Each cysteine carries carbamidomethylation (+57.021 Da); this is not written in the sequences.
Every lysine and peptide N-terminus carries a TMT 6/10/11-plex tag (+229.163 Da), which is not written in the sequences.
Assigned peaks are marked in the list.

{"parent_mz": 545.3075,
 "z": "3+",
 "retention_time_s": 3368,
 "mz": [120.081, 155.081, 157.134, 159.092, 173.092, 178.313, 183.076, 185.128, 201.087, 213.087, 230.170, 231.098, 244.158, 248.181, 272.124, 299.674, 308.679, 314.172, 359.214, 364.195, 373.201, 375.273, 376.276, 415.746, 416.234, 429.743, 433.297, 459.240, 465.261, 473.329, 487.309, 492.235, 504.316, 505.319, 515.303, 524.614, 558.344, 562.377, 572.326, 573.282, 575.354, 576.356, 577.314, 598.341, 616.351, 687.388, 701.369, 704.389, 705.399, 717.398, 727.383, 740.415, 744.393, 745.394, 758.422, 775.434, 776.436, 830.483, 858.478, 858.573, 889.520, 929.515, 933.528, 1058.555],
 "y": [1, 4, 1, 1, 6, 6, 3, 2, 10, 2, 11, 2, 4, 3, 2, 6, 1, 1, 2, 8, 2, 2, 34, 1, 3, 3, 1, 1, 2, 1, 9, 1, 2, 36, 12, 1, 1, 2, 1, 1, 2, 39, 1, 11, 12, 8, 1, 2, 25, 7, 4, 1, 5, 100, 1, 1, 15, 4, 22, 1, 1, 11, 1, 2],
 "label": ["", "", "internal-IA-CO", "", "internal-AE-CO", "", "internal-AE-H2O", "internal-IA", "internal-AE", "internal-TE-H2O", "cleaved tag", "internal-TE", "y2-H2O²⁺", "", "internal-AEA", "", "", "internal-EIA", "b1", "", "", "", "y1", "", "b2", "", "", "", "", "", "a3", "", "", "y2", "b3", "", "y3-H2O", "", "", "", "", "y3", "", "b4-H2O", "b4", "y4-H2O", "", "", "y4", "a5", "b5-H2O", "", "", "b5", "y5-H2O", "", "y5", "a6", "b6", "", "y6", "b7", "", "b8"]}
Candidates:
1. EGVTEIAEAEK (99%)
Modified residues: only the fixed ones; Chemical formula: C65[13C]8H122N14[15N]2O25; Intensity explained: 85%; Observed mass: 1632.901 Da; Order not shown by the fragments: none

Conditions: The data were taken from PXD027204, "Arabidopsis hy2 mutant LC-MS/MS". The origin of the sample is Arabidopsis thaliana. Recorded for this sample: strain: Col-4; material: seedlings; genotype: wild type; medium: half-strength Murashige and Skoog, 1% sucrose, agar; fraction: 5. Proteolysis: trypsin. Mass spectrometer Orbitrap Fusion Lumos, fragmentation HCD.